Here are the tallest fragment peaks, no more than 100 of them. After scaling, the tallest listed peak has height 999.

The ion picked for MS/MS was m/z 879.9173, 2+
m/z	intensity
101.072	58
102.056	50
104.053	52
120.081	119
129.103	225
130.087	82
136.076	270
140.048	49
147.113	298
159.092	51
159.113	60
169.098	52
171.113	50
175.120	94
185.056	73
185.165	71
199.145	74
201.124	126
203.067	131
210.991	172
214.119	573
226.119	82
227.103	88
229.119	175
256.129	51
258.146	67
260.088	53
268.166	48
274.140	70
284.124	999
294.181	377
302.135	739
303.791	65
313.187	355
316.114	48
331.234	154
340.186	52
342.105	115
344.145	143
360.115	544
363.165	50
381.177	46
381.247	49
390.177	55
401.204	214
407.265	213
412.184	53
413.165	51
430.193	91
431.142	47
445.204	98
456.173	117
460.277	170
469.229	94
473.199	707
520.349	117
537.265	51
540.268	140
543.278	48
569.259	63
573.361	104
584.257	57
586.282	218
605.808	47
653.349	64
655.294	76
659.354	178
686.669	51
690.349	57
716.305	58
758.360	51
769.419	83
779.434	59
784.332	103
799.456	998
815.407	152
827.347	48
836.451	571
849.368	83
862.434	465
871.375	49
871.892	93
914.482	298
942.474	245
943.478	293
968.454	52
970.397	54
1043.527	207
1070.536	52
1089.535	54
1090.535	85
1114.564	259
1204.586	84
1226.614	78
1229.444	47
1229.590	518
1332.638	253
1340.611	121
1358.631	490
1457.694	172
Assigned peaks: b(3)-H2O at 284.124, y(7) at 799.456, b(3) at 302.135, y(11) at 1229.590, y(12) at 1358.631, y(1) at 147.113, y(8) at 914.482, y(10) at 1114.564, y(1)-H2O at 129.103, b(4) at 401.204, y(9) at 1043.527, y(13) at 1457.694, y(4) at 460.277, y(3) at 331.234, VED internal at 344.145, PELEA internal at 540.268, b(2) at 203.067, y(12)-H2O at 1340.611, y(5) at 573.361, PELE internal at 469.229, y(1)-NH3 at 130.087, b(2)-H2O at 185.056, a(3) at 274.140, PELEAI internal at 653.349, b(7) at 716.305, PEL internal at 340.186, AEDP internal at 413.165, imm E at 102.056, b(8)-H2O at 827.347, EDA internal at 316.114, DAED internal at 431.142
Match: DSVVEDAEDPELEAIK
Probability: 0.99
Formula: C74H119N17O32
Calculated mass: 1757.8207 Da
Precursor error: -0.4 ppm
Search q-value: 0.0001
From protein: Polyadenylate-binding protein 2-B-like (LOC116297830, A0A6P8I9Y2)
Location: 36-51
Precursor neutral mass: 1757.820 Da
Residues the ladder does not order: D1-S2, P10-E11, A14-I15

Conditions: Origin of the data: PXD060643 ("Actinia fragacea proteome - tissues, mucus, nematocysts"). The sample under study is from Actinia fragacea. Sample conditions: extract: SDT buffer protein extract, trypsin digest. Enzyme: trypsin. Data were collected with HCD fragmentation on Q Exactive HF.